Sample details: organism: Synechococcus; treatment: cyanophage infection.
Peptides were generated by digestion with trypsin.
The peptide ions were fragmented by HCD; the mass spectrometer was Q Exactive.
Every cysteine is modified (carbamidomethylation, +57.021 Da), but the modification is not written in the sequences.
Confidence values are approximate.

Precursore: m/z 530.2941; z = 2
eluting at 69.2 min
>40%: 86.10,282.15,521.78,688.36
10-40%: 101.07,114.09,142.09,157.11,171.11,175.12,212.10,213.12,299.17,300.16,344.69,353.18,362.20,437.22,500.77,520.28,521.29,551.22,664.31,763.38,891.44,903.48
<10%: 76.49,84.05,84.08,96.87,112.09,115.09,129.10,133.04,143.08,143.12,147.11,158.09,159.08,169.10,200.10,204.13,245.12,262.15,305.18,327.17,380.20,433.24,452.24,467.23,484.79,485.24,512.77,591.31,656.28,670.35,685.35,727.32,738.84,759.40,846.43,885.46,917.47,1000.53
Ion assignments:
mz,ion
175.12,y_1 +R
262.15,y_2 +S
903.48,y_8
452.24,y_8++
685.35,b_6
885.46,b_8 +LS
157.11,y_1-H2O
158.09,y_1-NH3
245.12,y_2-NH3
521.29,prec-H2O++
521.78,prec-NH3++
86.10,immonium L/I
112.09,immonium R-NH3
133.04,immonium C(cam)
Candidates, best first: {"RPSALCLSR": "90%"}
Formula: C43H78N16O13S
Monoisotopic mass: 1058.5655 Da
Intensity explained: 24%
Bonds covered: 4 of 8
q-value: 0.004
Order not shown by the fragments: P2-C6
Probable second peptide in the scan: VAQVLCESR, charge 2, m/z 531.28; its peaks: b_2 171.11, b_3 299.17, y_4 551.22, y_5 664.31, y_6 763.38, y_7 891.44